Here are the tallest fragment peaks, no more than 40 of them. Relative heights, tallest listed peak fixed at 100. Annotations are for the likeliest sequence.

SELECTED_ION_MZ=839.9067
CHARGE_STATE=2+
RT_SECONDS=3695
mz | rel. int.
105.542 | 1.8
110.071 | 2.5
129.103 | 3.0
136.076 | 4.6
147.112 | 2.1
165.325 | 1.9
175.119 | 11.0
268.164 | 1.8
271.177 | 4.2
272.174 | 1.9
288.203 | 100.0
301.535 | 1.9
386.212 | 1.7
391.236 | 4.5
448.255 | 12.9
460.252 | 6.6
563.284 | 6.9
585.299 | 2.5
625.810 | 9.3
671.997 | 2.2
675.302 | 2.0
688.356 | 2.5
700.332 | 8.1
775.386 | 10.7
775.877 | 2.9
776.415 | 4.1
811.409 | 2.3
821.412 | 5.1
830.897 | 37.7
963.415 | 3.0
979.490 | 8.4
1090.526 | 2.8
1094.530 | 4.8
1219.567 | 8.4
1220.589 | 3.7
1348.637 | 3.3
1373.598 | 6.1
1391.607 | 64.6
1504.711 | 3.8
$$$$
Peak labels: 288.203 (y2) | 1391.607 (b12) | 830.897 (prec-18^2) | 175.119 (y1) | 775.386 (y13^2) | 625.810 (y10^2) | 1219.567 (b10) | 979.490 (y8) | 700.332 (b6) | 460.252 (y4) | 1373.598 (b12-18) | 1094.530 (y9) | 136.076 (imm. Y) | 271.177 (y2-17) | 1504.711 (b13) | 1348.637 (y11-17) | 1090.526 (b9) | 585.299 (b5) | 688.356 (y6)
ID: EAIDRDYQVEGDLR, very strong
Calculated monoisotopic mass: 1677.7958 Da
Error: +1.8 ppm
Backbone bonds with an ion: 9 of 13
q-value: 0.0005
Measured neutral mass: 1677.799 Da
Order taken from the database: A2-D4, Y7-Q8, G11-D12

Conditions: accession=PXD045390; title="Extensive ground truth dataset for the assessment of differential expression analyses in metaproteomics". Digestion: trypsin. The instrument was Orbitrap Exploris 480, and the fragmentation method was HCD.